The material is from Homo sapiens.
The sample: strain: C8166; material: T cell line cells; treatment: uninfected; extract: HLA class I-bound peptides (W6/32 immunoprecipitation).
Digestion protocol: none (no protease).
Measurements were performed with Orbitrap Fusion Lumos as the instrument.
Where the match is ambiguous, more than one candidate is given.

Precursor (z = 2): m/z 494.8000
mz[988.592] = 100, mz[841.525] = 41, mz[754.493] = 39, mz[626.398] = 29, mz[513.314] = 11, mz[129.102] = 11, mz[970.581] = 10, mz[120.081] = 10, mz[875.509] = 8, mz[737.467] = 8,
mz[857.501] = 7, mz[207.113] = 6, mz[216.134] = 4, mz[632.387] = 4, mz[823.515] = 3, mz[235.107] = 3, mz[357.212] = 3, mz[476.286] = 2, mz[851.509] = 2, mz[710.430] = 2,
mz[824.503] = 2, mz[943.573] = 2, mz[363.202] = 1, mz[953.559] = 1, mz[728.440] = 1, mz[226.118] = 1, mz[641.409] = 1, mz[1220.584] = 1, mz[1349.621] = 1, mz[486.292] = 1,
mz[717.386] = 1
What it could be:
1) FSKIRPQL: 99%
Calculated mass: 987.5866 Da; Intensity explained: 87%; Backbone bonds with an ion: 6 of 7; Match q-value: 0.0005; Organism: Homo sapiens; Observed mass: 987.585 Da; Order not fixed by the main ion series: P6-Q7
Peaks accounted for: 120.081 F immonium, 207.113 a2+, 216.134 internal SK, 226.118 internal PQ, 235.107 b2+, 357.212 y3+, 363.202 b3+, 476.286 b4+, 486.292 parent-NH3++, 513.314 y4+, 626.398 y5+, 632.387 b5+, 737.467 y6-NH3+, 754.493 y6+, 823.515 y7-H2O+, 824.503 y7-NH3+, 841.525 y7+, 857.501 b7+, 988.592 parent+